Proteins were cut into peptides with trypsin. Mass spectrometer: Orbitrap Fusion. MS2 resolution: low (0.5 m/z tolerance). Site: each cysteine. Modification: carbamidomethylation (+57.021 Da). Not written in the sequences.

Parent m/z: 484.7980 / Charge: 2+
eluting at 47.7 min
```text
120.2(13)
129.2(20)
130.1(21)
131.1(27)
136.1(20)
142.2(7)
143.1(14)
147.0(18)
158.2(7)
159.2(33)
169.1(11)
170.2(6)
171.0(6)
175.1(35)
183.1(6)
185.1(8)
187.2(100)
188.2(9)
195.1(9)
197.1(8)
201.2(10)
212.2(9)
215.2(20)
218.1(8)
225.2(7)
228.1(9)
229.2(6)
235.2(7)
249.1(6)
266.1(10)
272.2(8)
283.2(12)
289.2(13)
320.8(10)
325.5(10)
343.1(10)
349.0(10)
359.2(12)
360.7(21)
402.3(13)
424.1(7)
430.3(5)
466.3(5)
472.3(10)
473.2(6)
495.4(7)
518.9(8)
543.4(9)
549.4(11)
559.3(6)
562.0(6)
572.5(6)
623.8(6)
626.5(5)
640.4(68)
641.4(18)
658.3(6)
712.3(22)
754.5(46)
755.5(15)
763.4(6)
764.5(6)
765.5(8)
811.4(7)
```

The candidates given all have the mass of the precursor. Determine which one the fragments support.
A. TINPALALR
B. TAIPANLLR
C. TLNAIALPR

A, namely TINPALALR. Count of matched b and y ions: 9 for A, 1 for B and 6 for C.

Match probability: 99%
Peak labels: 187.2 a2, 640.4 y6, 754.5 y7, 175.1 y1, 215.2 b2, 641.4 y6+i, 755.5 y7+i, 359.2 y3, 472.3 y4, 320.8 y6^2, 543.4 y5, 272.2 y5^2, 197.1 b2-H2O, 158.2 y1-NH3